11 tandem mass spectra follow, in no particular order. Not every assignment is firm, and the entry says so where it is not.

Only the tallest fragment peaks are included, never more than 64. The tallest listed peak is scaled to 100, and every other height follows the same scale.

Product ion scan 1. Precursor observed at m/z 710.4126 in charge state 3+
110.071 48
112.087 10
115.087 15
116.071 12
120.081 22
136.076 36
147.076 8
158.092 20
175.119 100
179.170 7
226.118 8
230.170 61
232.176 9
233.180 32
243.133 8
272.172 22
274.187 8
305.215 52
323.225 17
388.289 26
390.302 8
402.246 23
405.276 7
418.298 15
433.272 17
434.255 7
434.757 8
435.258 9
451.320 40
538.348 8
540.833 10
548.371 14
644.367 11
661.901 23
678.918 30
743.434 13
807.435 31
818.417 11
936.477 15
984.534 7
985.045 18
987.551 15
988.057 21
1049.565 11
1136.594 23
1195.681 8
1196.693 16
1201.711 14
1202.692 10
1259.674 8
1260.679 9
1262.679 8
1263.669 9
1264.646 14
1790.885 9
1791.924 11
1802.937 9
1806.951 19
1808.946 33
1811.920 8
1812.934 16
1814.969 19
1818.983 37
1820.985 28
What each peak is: 175.119 [y1 +R]; 274.187 [y2 +V]; 402.246 [y3 +Q]; 644.367 [y5 +LE]; 807.435 [y6 +Y]; 936.477 [y7 +E]; 1049.565 [y8 +L]; 1136.594 [y9 +S]; 1264.646 [y10 +Q]; 433.272 [b1 +(+304.21)-Q]; 540.833 [b4^2 +K(+304.21)QS]; 661.901 [b6^2 +LE]; 743.434 [b7^2 +Y]; 158.092 [y1-NH3]; 405.276 [a1]; 112.087 [immonium R-NH3]; 136.076 [immonium Y]; 305.215 [tag ion]
Suggested sequence: (+304.21)-QK(+304.21)QSLEYLEQVR (prob. 0.99)

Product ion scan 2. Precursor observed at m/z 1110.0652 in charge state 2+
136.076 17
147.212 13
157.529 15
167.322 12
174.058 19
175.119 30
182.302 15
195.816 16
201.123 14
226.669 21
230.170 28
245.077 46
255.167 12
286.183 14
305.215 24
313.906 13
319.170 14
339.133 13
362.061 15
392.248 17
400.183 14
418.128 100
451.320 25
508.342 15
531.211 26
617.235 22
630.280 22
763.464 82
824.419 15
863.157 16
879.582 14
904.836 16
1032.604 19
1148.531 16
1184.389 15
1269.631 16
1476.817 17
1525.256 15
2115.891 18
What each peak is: 451.320 [y1 +K(+304.21)]; 508.342 [y2 +G]; 763.464 [y5 +PGT]; 1032.604 [y8 +PAT]; 174.058 [b1 +(+42.01)-M]; 418.128 [b3 +ED]; 531.211 [b4 +L]; 630.280 [b5 +V]; 400.183 [int(VQDG)]; 305.215 [tag ion]
Suggested sequence: (+42.01)-MEDLVQDGVASPATPGTGK(+304.21) (prob. 0.90)

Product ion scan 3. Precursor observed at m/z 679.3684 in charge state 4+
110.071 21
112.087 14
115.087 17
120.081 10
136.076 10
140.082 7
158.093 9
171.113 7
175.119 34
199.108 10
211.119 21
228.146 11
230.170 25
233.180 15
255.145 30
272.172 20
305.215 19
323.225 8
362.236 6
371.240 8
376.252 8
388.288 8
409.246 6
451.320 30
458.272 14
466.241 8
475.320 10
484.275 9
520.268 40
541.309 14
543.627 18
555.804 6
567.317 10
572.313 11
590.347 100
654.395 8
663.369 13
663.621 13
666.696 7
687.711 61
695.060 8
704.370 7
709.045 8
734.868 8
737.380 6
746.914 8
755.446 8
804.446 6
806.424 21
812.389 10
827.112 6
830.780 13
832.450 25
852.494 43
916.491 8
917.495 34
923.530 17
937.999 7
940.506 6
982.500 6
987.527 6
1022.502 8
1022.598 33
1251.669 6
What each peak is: 175.119 [y1 +R]; 272.172 [y2 +P]; 371.240 [y3 +V]; 458.272 [y4 +S]; 916.491 [y8]; 987.527 [y9 +A]; 709.045 [y19^3]; 362.236 [b1 +(+304.21)-G]; 475.320 [b2 +L]; 590.347 [b3 +D]; 409.246 [b5^2 +AR]; 543.627 [b12^3]; 158.093 [y1-NH3]; 255.145 [y2-NH3]; 541.309 [y5-CH4SO]; 654.395 [y6-CH4SO]; 755.446 [y7-CH4SO]; 852.494 [y8-CH4SO]; 923.530 [y9-CH4SO]; 1022.598 [y10-CH4SO]; 1251.669 [y12-CH4SO]; 806.424 [b12-NH3^2]; 663.369 [parent-CH4SO^4]; 112.087 [immonium R-NH3]; 305.215 [tag ion]; 663.621 [parent-CH4SO^4 13C]
Suggested sequence: (+304.21)-GLDARPEVTRNDVAPTLM(+15.99)SVPR (prob. 0.99)

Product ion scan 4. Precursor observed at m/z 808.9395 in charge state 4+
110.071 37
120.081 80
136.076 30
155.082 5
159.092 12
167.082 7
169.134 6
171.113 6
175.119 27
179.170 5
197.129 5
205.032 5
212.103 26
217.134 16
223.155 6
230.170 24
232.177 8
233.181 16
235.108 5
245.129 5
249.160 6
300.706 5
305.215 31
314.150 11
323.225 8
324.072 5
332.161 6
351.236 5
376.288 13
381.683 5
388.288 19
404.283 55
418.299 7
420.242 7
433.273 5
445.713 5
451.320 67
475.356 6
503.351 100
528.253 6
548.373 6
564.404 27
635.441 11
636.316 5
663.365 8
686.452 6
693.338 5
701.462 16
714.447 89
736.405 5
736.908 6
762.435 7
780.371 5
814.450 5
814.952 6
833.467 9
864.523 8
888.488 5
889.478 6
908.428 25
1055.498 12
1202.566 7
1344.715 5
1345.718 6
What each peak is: 451.320 [y1 +K(+304.21)]; 564.404 [y2 +I]; 701.462 [y3 +H]; 351.236 [y3^2]; 864.523 [y4 +Y]; 404.283 [b1 +(+304.21)-V]; 503.351 [b2 +V]; 714.447 [b4 +PN]; 376.288 [a1]; 475.356 [a2]; 686.452 [a4]; 169.134 [int(VP-CO)]; 197.129 [int(VP)]; 212.103 [int(PN)]; 217.134 [int(PF-CO)]; 235.108 [int(FS)]; 245.129 [int(PF)]; 314.150 [int(PFS-H2O)]; 332.161 [int(PFS)]; 110.071 [immonium H]; 120.081 [immonium F]; 136.076 [immonium Y]; 159.092 [immonium W]; 305.215 [tag ion]
Suggested sequence: (+304.21)-VVPNPFSESGGDMK(+304.21)EWYHIK(+304.21) (prob. 0.90)

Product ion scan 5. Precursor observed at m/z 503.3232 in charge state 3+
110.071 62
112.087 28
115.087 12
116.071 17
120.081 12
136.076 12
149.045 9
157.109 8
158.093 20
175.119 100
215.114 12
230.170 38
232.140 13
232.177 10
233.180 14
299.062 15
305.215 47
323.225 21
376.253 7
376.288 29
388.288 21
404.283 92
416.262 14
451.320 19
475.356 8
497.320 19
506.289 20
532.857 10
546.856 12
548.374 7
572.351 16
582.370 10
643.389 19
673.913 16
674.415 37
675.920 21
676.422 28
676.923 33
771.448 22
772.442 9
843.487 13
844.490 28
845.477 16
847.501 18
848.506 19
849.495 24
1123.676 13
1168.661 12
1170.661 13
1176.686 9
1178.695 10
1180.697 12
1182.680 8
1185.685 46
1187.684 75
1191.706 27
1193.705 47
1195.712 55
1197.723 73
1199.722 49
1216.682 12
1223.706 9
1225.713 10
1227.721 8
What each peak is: 175.119 [y1 +R]; 232.140 [y2 +G]; 416.262 [y4 +AI]; 572.351 [y6 +GV]; 643.389 [y7 +A]; 771.448 [y8 +Q]; 497.320 [b4^2]; 546.856 [b5^2 +V]; 582.370 [b6^2 +A]; 157.109 [y1-H2O]; 158.093 [y1-NH3]; 215.114 [y2-NH3]; 112.087 [immonium R-NH3]; 305.215 [tag ion]
Suggested sequence: (+304.21)-K(+304.21)QAGVAIGR (prob. 0.99)

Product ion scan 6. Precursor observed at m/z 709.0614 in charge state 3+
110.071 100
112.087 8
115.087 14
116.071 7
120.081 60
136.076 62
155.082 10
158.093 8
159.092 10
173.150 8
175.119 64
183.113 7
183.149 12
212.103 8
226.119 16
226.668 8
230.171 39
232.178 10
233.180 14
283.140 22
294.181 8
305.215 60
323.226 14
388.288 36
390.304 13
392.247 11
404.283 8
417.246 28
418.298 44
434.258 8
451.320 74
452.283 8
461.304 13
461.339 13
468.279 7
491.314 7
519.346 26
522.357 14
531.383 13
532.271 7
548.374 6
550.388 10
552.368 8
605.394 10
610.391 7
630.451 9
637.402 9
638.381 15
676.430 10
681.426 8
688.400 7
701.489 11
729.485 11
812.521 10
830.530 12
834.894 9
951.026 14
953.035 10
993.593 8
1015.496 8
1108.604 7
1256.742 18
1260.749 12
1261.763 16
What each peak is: 175.119 [y1 +R]; 417.246 [y3 +IE]; 532.271 [y4 +D]; 418.298 [b1 +(+304.21)-I]; 531.383 [b2 +L]; 630.451 [b3 +V]; 701.489 [b4 +A]; 158.093 [y1-NH3]; 390.304 [a1]; 112.087 [immonium R-NH3]; 120.081 [immonium F]; 305.215 [tag ion]
Suggested sequence: (+304.21)-ILVATNLFGRGM(+15.99)DIER (prob. 0.90)

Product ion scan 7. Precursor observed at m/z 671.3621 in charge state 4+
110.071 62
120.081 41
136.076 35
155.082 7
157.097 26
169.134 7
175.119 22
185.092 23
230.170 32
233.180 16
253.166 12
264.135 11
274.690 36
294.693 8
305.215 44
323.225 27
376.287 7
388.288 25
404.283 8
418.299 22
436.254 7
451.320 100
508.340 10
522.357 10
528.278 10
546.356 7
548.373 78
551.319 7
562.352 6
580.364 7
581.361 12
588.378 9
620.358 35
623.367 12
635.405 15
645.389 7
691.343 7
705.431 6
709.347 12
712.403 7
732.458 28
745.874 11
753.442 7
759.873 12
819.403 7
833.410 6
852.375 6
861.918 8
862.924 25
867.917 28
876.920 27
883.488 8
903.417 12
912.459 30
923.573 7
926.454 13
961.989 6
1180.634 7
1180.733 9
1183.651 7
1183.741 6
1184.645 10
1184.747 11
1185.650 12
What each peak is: 451.320 [y1 +K(+304.21)]; 548.373 [y2 +P]; 274.690 [y2^2]; 635.405 [y3 +S]; 861.918 [y13^2]; 961.989 [y15^2 +SL]; 404.283 [b1 +(+304.21)-V]; 376.287 [a1]; 110.071 [immonium H]; 305.215 [tag ion]
Suggested sequence: (+304.21)-VLQDSLSM(+15.99)HSSDSPSRSPK(+304.21) (prob. 0.60); alternatively something unlisted (prob. 0.40)

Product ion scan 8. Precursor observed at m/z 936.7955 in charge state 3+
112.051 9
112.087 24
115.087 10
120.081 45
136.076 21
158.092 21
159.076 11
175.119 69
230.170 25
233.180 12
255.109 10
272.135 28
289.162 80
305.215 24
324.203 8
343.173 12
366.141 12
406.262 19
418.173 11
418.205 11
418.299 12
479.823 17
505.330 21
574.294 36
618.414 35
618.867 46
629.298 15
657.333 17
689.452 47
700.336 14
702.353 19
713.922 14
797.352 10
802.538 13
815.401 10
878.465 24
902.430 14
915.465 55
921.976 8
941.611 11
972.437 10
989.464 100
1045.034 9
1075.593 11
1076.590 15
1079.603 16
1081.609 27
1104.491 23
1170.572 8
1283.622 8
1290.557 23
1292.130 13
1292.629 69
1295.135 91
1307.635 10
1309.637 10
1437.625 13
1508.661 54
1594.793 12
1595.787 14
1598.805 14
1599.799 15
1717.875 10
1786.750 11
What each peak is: 175.119 [y1 +R]; 289.162 [y2 +N]; 418.205 [y3 +E]; 574.294 [y5 +GV]; 406.262 [b1 +(+304.21)-T]; 505.330 [b2 +V]; 618.414 [b3 +L]; 689.452 [b4 +A]; 802.538 [b5 +I]; 479.823 [b6^2 +R]; 618.867 [b8^2 +YD]; 878.465 [b13^2]; 921.976 [b14^2 +S]; 158.092 [y1-NH3]; 272.135 [y2-NH3]; 657.333 [y6-CH4SO]; 815.401 [y8-CH4SO]; 902.430 [y9-CH4SO]; 989.464 [y10-CH4SO]; 1104.491 [y11-CH4SO]; 1290.557 [y13-CH4SO]; 1437.625 [y14-CH4SO]; 1508.661 [y15-CH4SO]; 1786.750 [y17-CH4SO]; 941.611 [b6-NH3]; 915.465 [parent-CH4SO^3]; 112.087 [immonium R-NH3]; 120.081 [immonium F]; 136.076 [immonium Y]; 305.215 [tag ion]
Suggested sequence: (+304.21)-TVLAIRYDAFGEDSSSAM(+15.99)GVENR (prob. 0.99)

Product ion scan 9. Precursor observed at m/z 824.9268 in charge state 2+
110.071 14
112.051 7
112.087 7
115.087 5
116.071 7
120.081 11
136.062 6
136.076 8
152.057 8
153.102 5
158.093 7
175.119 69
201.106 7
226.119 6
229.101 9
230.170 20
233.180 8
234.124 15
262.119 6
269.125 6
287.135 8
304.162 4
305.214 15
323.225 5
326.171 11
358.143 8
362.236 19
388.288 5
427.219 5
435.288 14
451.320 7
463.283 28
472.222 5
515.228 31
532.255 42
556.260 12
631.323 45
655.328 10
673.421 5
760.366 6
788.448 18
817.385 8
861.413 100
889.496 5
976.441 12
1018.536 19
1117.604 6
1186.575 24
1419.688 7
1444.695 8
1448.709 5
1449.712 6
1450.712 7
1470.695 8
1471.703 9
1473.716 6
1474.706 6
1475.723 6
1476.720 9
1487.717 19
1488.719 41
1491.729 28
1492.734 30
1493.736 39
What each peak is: 175.119 [y1 +R]; 304.162 [y2 +E]; 532.255 [y4 +PM]; 631.323 [y5 +V]; 760.366 [y6 +E]; 861.413 [y7 +T]; 976.441 [y8 +D]; 1186.575 [y10 +PL]; 362.236 [b1 +(+304.21)-G]; 463.283 [b2 +T]; 673.421 [b4 +PL]; 788.448 [b5 +D]; 889.496 [b6 +T]; 1018.536 [b7 +E]; 1117.604 [b8 +V]; 158.093 [y1-NH3]; 287.135 [y2-NH3]; 515.228 [y4-NH3]; 435.288 [a2]; 201.106 [int(PM-CO)]; 229.101 [int(PM)]; 326.171 [int(PLD)]; 358.143 [int(PME)]; 427.219 [int(TPLD)]; 556.260 [int(PLDTE)]; 655.328 [int(PLDTEV)]; 112.087 [immonium R-NH3]; 305.214 [tag ion]
Suggested sequence: (+304.21)-GTPLDTEVPMER (prob. 0.99)

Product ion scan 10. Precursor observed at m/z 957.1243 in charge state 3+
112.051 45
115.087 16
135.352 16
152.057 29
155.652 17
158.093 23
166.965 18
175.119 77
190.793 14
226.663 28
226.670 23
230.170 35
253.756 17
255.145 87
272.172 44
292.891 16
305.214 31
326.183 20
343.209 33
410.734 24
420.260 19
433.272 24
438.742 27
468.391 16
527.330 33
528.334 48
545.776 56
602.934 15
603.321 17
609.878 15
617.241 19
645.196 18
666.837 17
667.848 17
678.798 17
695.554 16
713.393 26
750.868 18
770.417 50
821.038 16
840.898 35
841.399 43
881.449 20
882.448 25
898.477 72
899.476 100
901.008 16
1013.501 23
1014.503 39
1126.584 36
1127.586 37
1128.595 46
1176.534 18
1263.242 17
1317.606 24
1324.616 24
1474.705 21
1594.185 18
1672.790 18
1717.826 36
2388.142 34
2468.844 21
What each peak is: 175.119 [y1 +R]; 272.172 [y2 +P]; 343.209 [y3 +A]; 527.330 [y5 +AL]; 713.393 [y7 +GE]; 770.417 [y8 +G]; 898.477 [y9 +Q]; 1013.501 [y10 +D]; 1126.584 [y11 +L]; 433.272 [b1 +(+304.21)-Q]; 158.093 [y1-NH3]; 255.145 [y2-NH3]; 326.183 [y3-NH3]; 881.449 [y9-NH3]; 305.214 [tag ion]; 1127.586 [y11 13C]; 1128.595 [y11 13C2]
Suggested sequence: (+304.21)-QSRM(+15.99)DTDLETMDLDQGGEALAPR (prob. 0.50); alternatively (+304.21)-QSRMDTDLETM(+15.99)DLDQGGEALAPR (prob. 0.35)
Positional isomers that this scan does not fully resolve.

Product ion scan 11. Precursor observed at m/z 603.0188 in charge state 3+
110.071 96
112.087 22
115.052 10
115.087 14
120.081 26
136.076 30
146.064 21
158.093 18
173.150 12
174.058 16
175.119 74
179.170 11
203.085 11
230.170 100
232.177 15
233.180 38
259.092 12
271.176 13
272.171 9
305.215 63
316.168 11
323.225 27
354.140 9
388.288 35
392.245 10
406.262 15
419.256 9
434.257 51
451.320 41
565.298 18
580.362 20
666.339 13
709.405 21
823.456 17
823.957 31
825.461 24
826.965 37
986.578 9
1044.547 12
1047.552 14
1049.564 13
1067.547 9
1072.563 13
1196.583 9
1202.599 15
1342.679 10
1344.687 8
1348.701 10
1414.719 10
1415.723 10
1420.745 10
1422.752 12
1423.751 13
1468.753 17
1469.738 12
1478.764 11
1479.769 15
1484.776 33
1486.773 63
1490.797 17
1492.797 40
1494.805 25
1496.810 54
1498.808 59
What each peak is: 451.320 [y1 +K(+304.21)]; 580.362 [y2 +E]; 709.405 [y3 +E]; 434.257 [b1 +(+304.21)-E]; 565.298 [b2 +M]; 666.339 [b3 +T]; 406.262 [a1]; 305.215 [tag ion]
Suggested sequence: (+304.21)-EMTK(+304.21)EEK(+304.21) (prob. 0.90)

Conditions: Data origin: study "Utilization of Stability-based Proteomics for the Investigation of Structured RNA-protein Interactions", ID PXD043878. The sample material stems from Homo sapiens. The sample: strain: LNCaP; material: nuclear lysate. Cleaved with trypsin. The peptide ions were fragmented by HCD; the mass spectrometer was Orbitrap Exploris 480.